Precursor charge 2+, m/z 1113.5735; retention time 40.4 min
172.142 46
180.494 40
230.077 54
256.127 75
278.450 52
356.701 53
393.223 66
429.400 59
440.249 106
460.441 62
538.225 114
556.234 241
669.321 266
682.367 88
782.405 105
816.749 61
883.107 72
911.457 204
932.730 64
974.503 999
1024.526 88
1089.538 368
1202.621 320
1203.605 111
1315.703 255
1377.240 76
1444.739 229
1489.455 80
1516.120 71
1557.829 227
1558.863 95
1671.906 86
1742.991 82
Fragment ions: 230.077 -> b2 | 256.127 -> PAS internal | 393.223 -> y3 | 440.249 -> PASAL internal | 538.225 -> b6-18 | 556.234 -> b6 | 669.321 -> b7 | 782.405 -> b8 | 911.457 -> b9 | 974.503 -> y8 | 1024.526 -> b10 | 1089.538 -> y9 | 1202.621 -> y10 | 1315.703 -> y11 | 1444.739 -> y12 | 1557.829 -> y13
Top candidate: (+57.02)-GDPASALLEILDPEQNIAFR 0.35; other 0.65
Measured neutral mass: 2225.132 Da

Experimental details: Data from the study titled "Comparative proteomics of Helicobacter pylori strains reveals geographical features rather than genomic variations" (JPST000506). Experimental condition: organism: Helicobacter pylori. Digestion protease: trypsin.